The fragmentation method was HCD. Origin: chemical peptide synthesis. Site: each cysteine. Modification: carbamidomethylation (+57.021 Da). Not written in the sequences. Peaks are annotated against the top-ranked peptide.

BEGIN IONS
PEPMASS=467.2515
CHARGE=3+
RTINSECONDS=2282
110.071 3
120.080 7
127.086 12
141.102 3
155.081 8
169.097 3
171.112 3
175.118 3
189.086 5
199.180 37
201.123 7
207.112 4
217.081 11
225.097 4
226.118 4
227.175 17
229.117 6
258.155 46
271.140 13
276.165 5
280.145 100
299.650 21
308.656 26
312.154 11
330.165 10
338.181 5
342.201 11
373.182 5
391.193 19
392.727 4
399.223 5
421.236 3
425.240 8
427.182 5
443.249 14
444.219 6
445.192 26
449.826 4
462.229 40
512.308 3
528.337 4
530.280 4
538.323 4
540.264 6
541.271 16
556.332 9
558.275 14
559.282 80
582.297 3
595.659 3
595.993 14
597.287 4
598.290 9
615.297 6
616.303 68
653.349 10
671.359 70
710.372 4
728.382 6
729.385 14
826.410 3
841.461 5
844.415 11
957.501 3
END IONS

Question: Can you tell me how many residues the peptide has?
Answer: It has 13 residues.

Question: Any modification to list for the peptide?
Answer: No.

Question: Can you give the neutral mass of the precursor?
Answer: 1398.733 Da, calculated as (m/z − 1.00728) × 3.

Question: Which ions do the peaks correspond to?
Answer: {"y1 +R": 175.118, "y2 +T": 276.165, "y3 +D": 391.193, "y4 +A": 462.229, "y5 +P": 559.282, "y5^2": 280.145, "y6 +G": 616.303, "y6^2": 308.656, "y7 +I": 729.385, "y8 +D": 844.415, "y9 +L": 957.501, "b2 +II": 227.175, "b3 +D": 342.201, "b4 +T": 443.249, "b5 +L": 556.332, "b6 +D": 671.359, "b8 +IG": 841.461, "y2-H2O": 258.155, "y3-H2O": 373.182, "y4-H2O": 444.219, "y5-H2O": 541.271, "y5-H2O^2": 271.140, "y6-H2O": 598.290, "y6-H2O^2": 299.650, "y8-H2O": 826.410, "b4-H2O": 425.240, "b5-H2O": 538.323, "b6-H2O": 653.349, "a2": 199.180, "a5": 528.337, "int(GP-CO)": 127.086, "int(PA-CO)": 141.102, "int(GP)": 155.081, "int(PA)": 169.097, "int(IG)": 171.112, "int(DT-CO)": 189.086, "int(ID-CO)": 201.123, "int(DT)": 217.081, "int(GPA)": 226.118, "int(ID)": 229.117, "int(IDT-H2O)": 312.154, "int(IDT)": 330.165, "int(LDIG)": 399.223, "int(DTLD)": 445.192}

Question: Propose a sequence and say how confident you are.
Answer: IIDTLDIGPADTR
Estimated confidence: 0.99